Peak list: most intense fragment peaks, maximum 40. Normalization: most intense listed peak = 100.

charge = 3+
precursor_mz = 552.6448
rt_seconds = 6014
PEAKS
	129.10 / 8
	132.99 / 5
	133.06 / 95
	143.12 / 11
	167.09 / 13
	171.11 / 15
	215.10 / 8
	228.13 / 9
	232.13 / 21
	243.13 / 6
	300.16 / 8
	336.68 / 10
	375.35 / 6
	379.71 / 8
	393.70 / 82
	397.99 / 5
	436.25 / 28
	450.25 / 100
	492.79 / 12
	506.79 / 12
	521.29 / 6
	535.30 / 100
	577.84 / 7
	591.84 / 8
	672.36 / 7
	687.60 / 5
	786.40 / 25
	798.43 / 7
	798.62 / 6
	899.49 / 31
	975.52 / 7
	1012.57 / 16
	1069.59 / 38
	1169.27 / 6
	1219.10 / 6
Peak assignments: 133.06 y1 +N, 232.13 y2 +V, 336.68 b5++, 786.40 b6 +N, 393.70 b6++, 899.49 b7 +L, 450.25 b7++, 1012.57 b8 +I, 506.79 b8++, 1069.59 b9 +G, 535.30 b9++, 591.84 b10++ +I, 215.10 y2-NH3, 167.09 a1, 143.12 int. IG-CO, 171.11 int. IG, 228.13 int. NL, 243.13 int. IE, 300.16 int. GIE
Proposed peptides: {"H[+57.0215]LHNLNLIGIEIVN": "speculative, 30%", "HLH[+57.0215]NLNLIGIEIVN": "speculative, 25%", "[+57.0215]-HLHNLNLIGIEIVN": "speculative, 15%"}
Same sequence; the site is what is uncertain.

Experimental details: Proteins were cut into peptides with trypsin. Spectra from Orbitrap Exploris 480, fragmentation method HCD.